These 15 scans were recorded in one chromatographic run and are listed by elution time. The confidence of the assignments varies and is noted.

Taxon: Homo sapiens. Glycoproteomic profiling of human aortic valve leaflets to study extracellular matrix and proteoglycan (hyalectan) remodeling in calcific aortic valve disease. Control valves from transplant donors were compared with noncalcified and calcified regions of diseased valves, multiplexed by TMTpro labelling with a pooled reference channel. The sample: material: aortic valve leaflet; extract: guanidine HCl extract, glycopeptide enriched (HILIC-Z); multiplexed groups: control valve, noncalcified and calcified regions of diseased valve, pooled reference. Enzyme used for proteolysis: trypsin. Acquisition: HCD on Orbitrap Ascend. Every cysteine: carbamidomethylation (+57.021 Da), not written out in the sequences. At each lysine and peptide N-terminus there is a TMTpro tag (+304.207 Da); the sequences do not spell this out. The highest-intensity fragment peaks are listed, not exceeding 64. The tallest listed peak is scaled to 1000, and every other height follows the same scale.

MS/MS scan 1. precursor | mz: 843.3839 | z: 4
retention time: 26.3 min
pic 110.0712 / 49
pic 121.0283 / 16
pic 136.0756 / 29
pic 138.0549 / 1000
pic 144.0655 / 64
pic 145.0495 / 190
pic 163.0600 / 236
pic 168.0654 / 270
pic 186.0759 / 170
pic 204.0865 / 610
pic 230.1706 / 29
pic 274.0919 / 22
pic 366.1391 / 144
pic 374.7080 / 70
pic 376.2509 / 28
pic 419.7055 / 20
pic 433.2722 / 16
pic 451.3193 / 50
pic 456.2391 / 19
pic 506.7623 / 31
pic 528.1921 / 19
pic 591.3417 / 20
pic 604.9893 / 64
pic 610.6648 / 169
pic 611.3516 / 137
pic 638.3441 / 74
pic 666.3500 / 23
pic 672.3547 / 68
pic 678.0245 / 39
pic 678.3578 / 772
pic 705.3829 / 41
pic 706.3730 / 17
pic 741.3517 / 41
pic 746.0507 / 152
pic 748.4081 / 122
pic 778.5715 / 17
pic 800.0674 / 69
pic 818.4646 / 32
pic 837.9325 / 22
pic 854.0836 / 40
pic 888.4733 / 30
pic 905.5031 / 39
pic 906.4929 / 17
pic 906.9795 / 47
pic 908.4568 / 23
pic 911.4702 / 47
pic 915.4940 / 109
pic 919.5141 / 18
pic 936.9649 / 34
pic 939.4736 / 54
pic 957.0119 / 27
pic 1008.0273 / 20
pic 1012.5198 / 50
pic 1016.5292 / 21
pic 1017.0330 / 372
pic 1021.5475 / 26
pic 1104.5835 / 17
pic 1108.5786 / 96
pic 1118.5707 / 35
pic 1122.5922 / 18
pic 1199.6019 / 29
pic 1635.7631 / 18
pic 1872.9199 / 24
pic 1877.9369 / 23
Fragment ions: 451.32 y1, 611.35 y2, 748.41 y3, 374.71 y3++, 911.47 y4, 456.24 y4++, 1012.52 y5, 506.76 y5++, 376.25 b1, 591.34 b3, 705.38 b4, 818.46 b5, 919.51 b6, 1108.58 y6-NH3, 138.05 ox HexNAc fragment, 144.07 ox HexNAc fragment, 168.07 ox HexNAc-2H2O, 186.08 ox HexNAc-H2O, 204.09 ox HexNAc, 366.14 ox HexHexNAc, 528.19 ox Hex2HexNAc, 610.66 Y0+++, 678.36 Y1+++, 746.05 Y2+++, 800.07 Y3+++, 854.08 Y4+++, 915.49 Y0++, 1017.03 Y1++, 1118.57 Y2++, 1199.60 Y3++, 110.07 imm. H, 136.08 imm. Y
Best match: ASQN[+1540.5285]ITYHCK
Probability: 90%

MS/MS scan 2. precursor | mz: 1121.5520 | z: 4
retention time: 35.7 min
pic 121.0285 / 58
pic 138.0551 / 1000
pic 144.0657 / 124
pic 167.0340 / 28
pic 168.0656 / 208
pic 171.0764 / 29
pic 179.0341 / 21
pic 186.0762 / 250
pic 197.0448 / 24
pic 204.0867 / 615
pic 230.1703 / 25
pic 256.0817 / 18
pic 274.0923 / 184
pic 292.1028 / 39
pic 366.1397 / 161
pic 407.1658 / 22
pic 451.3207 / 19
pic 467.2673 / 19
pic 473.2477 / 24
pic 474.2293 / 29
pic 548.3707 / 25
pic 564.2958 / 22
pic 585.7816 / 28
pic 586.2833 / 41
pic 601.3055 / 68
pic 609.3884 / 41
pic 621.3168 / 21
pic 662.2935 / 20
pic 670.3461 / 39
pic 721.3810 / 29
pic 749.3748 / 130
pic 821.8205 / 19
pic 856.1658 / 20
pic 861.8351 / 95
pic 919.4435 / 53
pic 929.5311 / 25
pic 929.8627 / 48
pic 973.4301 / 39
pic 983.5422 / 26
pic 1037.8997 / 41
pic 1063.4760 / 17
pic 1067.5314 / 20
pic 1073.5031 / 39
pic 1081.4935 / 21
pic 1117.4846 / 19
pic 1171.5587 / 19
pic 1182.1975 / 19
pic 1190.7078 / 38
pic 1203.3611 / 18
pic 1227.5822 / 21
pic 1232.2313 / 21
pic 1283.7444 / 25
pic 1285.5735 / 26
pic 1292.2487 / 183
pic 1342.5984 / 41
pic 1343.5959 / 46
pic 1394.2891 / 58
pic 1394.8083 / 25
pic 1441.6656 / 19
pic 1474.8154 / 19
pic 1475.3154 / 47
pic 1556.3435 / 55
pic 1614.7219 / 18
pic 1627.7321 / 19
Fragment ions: 451.32 y1, 609.39 y3, 1394.81 y7, 138.06 ox HexNAc fragment, 144.07 ox HexNAc fragment, 168.07 ox HexNAc-2H2O, 186.08 ox HexNAc-H2O, 204.09 ox HexNAc, 274.09 ox NeuAc-H2O, 292.10 ox NeuAc, 366.14 ox HexHexNAc, 861.84 Y1+++, 929.53 Y2+++, 983.54 Y3+++, 1190.71 Y0++, 1292.25 Y1++, 1474.82 Y3++, 929.86 Y2+++ iso1, 1475.32 Y3++ iso1
Best match: QVIQN[+2100.7615]VTHKDSAK via the M+2 peak
Probability: 90%

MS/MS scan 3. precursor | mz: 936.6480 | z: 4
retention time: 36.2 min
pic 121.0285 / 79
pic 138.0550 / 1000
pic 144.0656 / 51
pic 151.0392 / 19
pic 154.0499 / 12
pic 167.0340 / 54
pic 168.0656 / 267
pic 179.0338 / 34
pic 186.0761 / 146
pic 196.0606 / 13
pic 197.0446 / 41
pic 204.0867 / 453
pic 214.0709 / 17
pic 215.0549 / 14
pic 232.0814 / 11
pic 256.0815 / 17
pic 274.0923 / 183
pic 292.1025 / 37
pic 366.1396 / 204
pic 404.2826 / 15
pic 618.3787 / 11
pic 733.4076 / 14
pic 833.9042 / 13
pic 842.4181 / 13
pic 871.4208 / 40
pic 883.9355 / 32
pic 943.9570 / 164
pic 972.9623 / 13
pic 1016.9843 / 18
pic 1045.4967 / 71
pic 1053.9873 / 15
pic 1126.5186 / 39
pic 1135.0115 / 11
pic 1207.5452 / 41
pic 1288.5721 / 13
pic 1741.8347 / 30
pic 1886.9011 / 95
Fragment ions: 404.28 b1, 618.38 b3, 733.41 b4, 138.06 ox HexNAc fragment, 144.07 ox HexNAc fragment, 168.07 ox HexNAc-2H2O, 186.08 ox HexNAc-H2O, 204.09 ox HexNAc, 274.09 ox NeuAc-H2O, 292.10 ox NeuAc, 366.14 ox HexHexNAc, 842.42 Y0++, 943.96 Y1++, 1016.98 Y1+Fuc++, 1045.50 Y2++, 1126.52 Y3++, 1207.55 Y4++, 1288.57 Y5++, 1886.90 Y1
Best match: VVDDVSN[+2059.7349]QTSCR
Probability: 90%

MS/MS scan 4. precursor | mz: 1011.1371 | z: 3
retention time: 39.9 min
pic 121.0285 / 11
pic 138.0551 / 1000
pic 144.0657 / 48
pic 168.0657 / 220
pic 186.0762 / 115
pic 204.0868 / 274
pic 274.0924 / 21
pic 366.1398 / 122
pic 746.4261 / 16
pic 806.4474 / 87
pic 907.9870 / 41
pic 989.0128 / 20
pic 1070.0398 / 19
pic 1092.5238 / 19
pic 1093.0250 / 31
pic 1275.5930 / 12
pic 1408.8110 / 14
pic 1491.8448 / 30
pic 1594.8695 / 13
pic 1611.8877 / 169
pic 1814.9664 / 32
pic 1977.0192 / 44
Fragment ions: nothing assigned
Best match: no confident match

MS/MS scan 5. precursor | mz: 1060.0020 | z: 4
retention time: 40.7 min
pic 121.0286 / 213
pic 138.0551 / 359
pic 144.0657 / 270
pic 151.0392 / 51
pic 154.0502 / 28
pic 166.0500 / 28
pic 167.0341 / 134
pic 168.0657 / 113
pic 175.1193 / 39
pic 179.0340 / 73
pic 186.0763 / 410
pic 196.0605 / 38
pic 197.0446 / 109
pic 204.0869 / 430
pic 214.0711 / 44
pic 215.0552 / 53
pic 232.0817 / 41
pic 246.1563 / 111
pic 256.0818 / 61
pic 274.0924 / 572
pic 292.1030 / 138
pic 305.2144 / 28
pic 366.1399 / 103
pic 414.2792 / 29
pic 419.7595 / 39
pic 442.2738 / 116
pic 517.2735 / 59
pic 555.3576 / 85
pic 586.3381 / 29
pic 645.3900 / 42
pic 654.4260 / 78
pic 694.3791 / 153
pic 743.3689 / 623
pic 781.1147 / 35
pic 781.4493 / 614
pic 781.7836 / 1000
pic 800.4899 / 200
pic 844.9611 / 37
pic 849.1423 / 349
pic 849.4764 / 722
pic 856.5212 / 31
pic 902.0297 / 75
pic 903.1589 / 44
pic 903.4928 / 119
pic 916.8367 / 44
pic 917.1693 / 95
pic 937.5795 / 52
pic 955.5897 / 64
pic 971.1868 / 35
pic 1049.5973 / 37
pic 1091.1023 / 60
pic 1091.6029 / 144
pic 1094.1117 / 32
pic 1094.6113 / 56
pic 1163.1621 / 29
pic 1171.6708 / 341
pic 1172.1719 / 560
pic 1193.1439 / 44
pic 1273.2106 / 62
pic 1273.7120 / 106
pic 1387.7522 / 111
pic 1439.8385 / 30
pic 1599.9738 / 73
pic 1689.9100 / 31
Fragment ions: 175.12 y1, 246.16 y2, 517.27 y5, 743.37 y7, 1387.75 y10, 694.38 y10++, 844.96 y13++, 442.27 b1, 555.36 b2, 654.43 b3, 856.52 b5, 955.59 b6, 1599.97 b9, 800.49 b9++, 419.76 b5-H2O++, 937.58 b6-H2O, 414.28 a1, 138.06 ox HexNAc fragment, 144.07 ox HexNAc fragment, 168.07 ox HexNAc-2H2O, 186.08 ox HexNAc-H2O, 204.09 ox HexNAc, 274.09 ox NeuAc-H2O, 292.10 ox NeuAc, 366.14 ox HexHexNAc, 586.34 Y0++++, 781.45 Y0+++, 849.14 Y1+++, 1171.67 Y0++, 1273.21 Y1++, 645.39 int PKD, 305.21 cleaved tag, 781.78 Y0+++ iso1, 849.48 Y1+++ iso1, 1172.17 Y0++ iso1, 1273.71 Y1++ iso1
Best match: HLVTTVPKDPEAAEAR with O-linked sugar of composition HexNAc2Hex2NeuAc4 (+1894.646 Da); the site is not settled
Probability: 90%

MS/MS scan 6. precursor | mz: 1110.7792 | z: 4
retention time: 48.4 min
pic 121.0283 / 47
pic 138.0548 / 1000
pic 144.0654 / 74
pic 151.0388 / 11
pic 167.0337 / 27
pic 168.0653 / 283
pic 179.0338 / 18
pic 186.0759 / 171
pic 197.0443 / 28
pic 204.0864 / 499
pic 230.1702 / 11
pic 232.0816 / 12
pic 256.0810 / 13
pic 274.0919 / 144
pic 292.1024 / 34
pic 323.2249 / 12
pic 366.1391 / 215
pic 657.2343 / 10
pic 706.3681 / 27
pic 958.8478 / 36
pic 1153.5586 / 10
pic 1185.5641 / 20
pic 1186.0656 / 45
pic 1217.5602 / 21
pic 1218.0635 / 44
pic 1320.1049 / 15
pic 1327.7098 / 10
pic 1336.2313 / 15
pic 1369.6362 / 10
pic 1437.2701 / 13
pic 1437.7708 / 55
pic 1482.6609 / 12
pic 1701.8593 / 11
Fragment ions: nothing assigned
Best match: no confident match

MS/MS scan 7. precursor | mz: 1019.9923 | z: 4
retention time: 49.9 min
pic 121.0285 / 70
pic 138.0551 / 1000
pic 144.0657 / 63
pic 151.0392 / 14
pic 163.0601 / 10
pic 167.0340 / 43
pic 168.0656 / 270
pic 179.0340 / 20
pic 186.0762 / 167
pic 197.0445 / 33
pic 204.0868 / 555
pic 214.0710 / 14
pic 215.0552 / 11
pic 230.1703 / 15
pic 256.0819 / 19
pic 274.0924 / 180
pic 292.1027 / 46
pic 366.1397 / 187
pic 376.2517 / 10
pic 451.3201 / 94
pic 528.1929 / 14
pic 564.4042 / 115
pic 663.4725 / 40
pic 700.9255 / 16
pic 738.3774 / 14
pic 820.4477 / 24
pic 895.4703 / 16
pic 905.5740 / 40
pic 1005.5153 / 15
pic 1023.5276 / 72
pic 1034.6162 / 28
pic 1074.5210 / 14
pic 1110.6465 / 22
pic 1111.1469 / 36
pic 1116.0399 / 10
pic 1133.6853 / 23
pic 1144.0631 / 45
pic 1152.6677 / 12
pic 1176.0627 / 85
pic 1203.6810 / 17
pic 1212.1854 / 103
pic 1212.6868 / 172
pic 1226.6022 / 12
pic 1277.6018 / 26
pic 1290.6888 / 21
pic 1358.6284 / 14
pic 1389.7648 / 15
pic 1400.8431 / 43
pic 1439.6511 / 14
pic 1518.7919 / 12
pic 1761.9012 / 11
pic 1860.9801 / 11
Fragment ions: 451.32 y1, 564.40 y2, 663.47 y3, 905.57 y6, 1034.62 y7, 1133.69 y8, 1400.84 y11, 700.93 y11++, 376.25 b1, 820.45 b5, 138.06 ox HexNAc fragment, 144.07 ox HexNAc fragment, 168.07 ox HexNAc-2H2O, 186.08 ox HexNAc-H2O, 204.09 ox HexNAc, 274.09 ox NeuAc-H2O, 292.10 ox NeuAc, 366.14 ox HexHexNAc, 528.19 ox Hex2HexNAc, 1110.65 Y0++, 1212.19 Y1++, 1111.15 Y0++ iso1, 1212.69 Y1++ iso1
Best match: ANTTQPGIVEGGQVLK plus an N-glycan near 1857 Da; its composition is open
Probability: 90%

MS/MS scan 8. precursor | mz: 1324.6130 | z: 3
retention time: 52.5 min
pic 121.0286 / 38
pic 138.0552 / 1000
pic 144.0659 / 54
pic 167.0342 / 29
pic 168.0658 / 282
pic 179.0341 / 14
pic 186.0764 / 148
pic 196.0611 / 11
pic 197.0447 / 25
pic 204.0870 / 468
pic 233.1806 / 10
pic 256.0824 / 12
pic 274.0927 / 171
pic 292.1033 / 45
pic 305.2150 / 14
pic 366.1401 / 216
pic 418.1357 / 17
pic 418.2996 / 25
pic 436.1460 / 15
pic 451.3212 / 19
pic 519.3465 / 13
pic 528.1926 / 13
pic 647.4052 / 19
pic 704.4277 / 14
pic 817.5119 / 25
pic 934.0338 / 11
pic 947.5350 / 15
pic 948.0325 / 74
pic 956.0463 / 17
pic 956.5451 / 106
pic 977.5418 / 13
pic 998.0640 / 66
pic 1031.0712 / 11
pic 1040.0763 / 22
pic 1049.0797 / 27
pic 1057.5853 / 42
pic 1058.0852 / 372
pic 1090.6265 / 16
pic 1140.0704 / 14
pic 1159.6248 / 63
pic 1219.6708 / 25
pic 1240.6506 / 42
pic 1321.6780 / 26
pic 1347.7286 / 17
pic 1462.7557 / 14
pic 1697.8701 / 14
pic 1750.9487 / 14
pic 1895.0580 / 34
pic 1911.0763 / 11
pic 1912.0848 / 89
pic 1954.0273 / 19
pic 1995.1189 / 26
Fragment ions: 451.32 y1, 418.30 b1, 519.35 b2, 647.41 b3, 704.43 b4, 817.51 b5, 977.54 b6, 1090.63 b7, 1219.67 b8, 1347.73 b9, 138.06 ox HexNAc fragment, 144.07 ox HexNAc fragment, 168.07 ox HexNAc-2H2O, 186.08 ox HexNAc-H2O, 204.09 ox HexNAc, 274.09 ox NeuAc-H2O, 292.10 ox NeuAc, 366.14 ox HexHexNAc, 528.19 ox Hex2HexNAc, 956.55 Y0++, 1058.09 Y1++, 1159.62 Y2++, 1240.65 Y3++, 1321.68 Y4++, 1912.08 Y0, 305.22 cleaved tag
Best match: LTQGICLEQNK, glycosylated (about 2060 Da of glycan, composition uncertain)
Probability: 90%

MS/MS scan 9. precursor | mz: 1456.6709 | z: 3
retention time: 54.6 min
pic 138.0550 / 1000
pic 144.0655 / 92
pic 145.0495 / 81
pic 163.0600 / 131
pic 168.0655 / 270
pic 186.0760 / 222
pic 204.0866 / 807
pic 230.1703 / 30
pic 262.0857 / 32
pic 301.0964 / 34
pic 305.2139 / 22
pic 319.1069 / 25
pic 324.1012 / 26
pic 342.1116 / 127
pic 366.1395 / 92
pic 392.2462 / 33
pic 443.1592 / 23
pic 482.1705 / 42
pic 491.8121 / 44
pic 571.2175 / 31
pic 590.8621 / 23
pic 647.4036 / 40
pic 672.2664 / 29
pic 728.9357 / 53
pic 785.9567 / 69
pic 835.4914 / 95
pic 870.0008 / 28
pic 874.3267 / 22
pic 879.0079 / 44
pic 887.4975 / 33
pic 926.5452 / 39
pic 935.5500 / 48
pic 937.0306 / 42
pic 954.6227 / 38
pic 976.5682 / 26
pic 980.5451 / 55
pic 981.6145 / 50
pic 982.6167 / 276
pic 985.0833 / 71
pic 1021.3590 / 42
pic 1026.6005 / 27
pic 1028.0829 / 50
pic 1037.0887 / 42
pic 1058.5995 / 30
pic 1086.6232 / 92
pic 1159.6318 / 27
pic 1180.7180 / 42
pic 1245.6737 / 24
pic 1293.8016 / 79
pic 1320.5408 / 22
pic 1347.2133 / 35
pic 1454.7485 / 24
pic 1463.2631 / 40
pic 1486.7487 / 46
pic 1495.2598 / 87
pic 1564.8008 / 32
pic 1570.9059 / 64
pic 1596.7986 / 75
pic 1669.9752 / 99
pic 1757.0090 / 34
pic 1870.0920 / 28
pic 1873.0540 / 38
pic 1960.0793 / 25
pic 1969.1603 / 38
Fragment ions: 342.11 y2, 443.16 y3, 571.22 y5, 672.27 y6, 874.33 y8, 1021.36 y9, 1320.54 y12, 392.25 b1, 982.62 b4, 491.81 b4++, 1180.72 b6, 590.86 b6++, 1293.80 b7, 647.40 b7++, 728.94 b8++, 1570.91 b9, 785.96 b9++, 1669.98 b10, 835.49 b10++, 1757.01 b11, 879.01 b11++, 1870.09 b12, 935.55 b12++, 1969.16 b13, 985.08 b13++, 1058.60 b14++, 1159.63 b16++, 1245.67 b18++, 324.10 y2-H2O, 482.17 y4-H2O, 870.00 b11-H2O++, 926.55 b12-H2O++, 976.57 b13-NH3++, 954.62 a4, 138.06 ox HexNAc fragment, 144.07 ox HexNAc fragment, 168.07 ox HexNAc-2H2O, 186.08 ox HexNAc-H2O, 204.09 ox HexNAc, 366.14 ox HexHexNAc, 1495.26 Y0++, 1596.80 Y1++, 262.09 int TC, 301.10 int GTC-H2O, 319.11 int GTC, 305.21 cleaved tag
Best match: STGKPTLYN[+1378.4757]VSLVM[+15.9949]SDTAGTCY
Probability: 90%

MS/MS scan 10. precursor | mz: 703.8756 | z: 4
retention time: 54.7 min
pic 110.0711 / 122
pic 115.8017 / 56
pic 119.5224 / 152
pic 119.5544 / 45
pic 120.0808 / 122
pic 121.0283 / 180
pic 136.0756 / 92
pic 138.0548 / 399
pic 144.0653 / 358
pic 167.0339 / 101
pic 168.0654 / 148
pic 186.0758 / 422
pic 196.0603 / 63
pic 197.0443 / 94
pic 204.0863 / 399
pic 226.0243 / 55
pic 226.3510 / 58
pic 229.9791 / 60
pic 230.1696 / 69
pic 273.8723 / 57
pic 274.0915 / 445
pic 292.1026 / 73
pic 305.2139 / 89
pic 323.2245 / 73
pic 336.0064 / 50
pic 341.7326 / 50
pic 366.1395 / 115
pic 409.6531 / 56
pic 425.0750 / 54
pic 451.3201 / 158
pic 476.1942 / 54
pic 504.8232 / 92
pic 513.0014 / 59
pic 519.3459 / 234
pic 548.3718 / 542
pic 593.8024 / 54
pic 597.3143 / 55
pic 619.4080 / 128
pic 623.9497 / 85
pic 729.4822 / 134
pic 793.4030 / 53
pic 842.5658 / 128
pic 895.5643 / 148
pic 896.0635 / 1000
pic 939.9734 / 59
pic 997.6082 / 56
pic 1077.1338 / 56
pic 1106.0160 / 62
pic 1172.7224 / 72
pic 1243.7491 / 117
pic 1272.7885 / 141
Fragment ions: 451.32 y1, 548.37 y2, 619.41 y3, 1272.79 y9, 519.35 b2, 729.48 b4, 842.57 b5, 1172.72 b8, 1243.75 b9, 138.05 ox HexNAc fragment, 144.07 ox HexNAc fragment, 168.07 ox HexNAc-2H2O, 186.08 ox HexNAc-H2O, 204.09 ox HexNAc, 274.09 ox NeuAc-H2O, 292.10 ox NeuAc, 366.14 ox HexHexNAc, 896.06 Y0++, 997.61 Y1++, 305.21 cleaved tag
Best match: TLPILTTQAPK and O-linked sugar of composition HexNAc2Hex2NeuAc1 (+1021.360 Da), position not fixed by the fragments
Probability: 90%

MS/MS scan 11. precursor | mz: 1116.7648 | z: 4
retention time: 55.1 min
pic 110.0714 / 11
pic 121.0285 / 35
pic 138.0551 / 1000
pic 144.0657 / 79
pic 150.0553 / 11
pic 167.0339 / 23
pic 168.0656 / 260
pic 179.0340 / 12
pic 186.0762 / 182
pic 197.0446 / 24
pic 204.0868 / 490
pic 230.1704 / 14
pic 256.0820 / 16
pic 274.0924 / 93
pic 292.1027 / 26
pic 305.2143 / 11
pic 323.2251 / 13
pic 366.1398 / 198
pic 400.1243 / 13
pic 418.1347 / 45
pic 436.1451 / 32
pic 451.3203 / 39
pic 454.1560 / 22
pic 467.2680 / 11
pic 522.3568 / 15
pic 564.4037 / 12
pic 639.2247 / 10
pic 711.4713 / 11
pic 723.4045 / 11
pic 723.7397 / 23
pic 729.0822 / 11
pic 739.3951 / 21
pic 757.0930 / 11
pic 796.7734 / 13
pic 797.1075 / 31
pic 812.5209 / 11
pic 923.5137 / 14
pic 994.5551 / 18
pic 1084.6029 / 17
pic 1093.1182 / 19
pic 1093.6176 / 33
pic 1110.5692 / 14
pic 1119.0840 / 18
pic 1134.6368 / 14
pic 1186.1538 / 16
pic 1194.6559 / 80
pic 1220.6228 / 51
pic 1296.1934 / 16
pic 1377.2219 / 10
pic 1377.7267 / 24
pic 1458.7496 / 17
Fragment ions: 451.32 y1, 564.40 y2, 711.47 y3, 812.52 y4, 739.40 b4, 923.51 b6, 994.56 b7, 138.06 ox HexNAc fragment, 144.07 ox HexNAc fragment, 168.07 ox HexNAc-2H2O, 186.08 ox HexNAc-H2O, 204.09 ox HexNAc, 274.09 ox NeuAc-H2O, 292.10 ox NeuAc, 366.14 ox HexHexNAc, 729.08 Y0+++, 796.77 Y1+++, 1093.12 Y0++, 1194.66 Y1++, 1296.19 Y2++, 1377.22 Y3++, 110.07 imm. H, 305.21 cleaved tag, 797.11 Y1+++ iso1, 1093.62 Y0++ iso1, 1377.73 Y3++ iso1
Best match: TFADLAAHN[+2278.8092]QTFLK
Probability: 90%

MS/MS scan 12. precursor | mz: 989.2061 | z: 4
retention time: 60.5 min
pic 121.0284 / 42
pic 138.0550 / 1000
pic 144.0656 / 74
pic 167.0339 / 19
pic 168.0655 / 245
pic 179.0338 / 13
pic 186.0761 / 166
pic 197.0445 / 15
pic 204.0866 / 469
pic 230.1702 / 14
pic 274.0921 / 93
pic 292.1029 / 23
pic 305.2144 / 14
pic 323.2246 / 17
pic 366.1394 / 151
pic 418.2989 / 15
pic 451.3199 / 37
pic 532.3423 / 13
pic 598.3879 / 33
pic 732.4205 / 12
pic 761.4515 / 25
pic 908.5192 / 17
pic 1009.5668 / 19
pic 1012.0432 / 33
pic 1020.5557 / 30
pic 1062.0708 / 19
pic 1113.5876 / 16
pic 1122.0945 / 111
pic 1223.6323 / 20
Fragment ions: 451.32 y1, 598.39 y2, 761.45 y3, 908.52 y4, 1009.57 y5, 418.30 b1, 532.34 b2, 732.42 b4, 138.06 ox HexNAc fragment, 144.07 ox HexNAc fragment, 168.07 ox HexNAc-2H2O, 186.08 ox HexNAc-H2O, 204.09 ox HexNAc, 274.09 ox NeuAc-H2O, 292.10 ox NeuAc, 366.14 ox HexHexNAc, 1020.56 Y0++, 1122.09 Y1++, 1223.63 Y2++, 305.21 cleaved tag
Best match: LNAENN[+1913.6770]ATFYFK
Probability: 90%

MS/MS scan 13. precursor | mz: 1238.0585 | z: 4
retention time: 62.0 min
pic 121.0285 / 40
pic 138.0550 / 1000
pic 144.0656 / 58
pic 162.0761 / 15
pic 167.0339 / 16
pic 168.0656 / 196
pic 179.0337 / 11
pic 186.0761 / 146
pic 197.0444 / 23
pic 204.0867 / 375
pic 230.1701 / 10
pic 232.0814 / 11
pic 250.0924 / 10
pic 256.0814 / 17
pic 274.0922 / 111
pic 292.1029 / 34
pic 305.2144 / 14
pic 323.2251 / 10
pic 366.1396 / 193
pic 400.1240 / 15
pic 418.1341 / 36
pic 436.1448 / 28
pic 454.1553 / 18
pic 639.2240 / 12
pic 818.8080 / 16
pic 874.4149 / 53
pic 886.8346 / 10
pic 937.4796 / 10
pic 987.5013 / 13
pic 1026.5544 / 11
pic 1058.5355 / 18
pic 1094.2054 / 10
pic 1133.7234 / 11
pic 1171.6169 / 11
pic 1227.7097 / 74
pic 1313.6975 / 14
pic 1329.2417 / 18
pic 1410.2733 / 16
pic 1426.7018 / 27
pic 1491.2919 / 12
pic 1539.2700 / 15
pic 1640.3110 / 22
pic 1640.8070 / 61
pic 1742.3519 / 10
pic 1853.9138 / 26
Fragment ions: nothing assigned
Best match: unidentified

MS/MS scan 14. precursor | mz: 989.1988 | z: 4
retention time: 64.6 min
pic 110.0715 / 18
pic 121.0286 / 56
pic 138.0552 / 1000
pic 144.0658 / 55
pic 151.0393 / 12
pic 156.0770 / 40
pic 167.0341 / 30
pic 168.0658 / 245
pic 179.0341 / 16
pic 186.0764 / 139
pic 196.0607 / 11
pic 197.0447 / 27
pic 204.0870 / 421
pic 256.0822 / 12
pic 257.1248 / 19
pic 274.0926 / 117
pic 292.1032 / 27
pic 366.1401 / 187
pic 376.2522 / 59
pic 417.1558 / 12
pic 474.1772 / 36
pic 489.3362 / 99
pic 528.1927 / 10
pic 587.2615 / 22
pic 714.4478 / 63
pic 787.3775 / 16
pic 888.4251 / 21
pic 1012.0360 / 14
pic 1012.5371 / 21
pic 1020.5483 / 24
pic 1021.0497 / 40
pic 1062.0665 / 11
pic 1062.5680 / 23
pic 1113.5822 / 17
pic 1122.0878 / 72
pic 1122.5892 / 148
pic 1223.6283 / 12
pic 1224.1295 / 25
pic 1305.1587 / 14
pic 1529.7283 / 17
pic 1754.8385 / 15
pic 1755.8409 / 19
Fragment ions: 156.08 y1, 257.12 y2, 417.16 y3, 474.18 y4, 587.26 y5, 787.38 y7, 888.43 y8, 376.25 b1, 489.34 b2, 714.45 b4, 138.06 ox HexNAc fragment, 144.07 ox HexNAc fragment, 168.07 ox HexNAc-2H2O, 186.08 ox HexNAc-H2O, 204.09 ox HexNAc, 274.09 ox NeuAc-H2O, 292.10 ox NeuAc, 366.14 ox HexHexNAc, 528.19 ox Hex2HexNAc, 1020.55 Y0++, 1122.09 Y1++, 1223.63 Y2++, 110.07 imm. H, 1021.05 Y0++ iso1, 1122.59 Y1++ iso1, 1224.13 Y2++ iso1
Best match: ALPQPQN[+1913.6770]VTSLLGCTH
Probability: 90%

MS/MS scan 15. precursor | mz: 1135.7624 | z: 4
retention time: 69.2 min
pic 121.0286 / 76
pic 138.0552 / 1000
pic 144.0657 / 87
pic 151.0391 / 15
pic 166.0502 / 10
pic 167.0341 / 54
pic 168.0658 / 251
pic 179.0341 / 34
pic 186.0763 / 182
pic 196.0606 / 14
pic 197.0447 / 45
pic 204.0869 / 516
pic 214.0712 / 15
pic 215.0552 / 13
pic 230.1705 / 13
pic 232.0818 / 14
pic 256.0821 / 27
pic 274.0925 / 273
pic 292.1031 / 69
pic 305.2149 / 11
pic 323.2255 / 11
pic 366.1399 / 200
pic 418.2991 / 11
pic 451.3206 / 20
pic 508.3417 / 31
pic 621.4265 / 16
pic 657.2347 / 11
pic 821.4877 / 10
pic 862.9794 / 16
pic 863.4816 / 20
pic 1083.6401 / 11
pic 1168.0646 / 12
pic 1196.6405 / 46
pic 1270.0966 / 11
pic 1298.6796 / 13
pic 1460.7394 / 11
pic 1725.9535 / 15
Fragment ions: nothing assigned
Best match: none found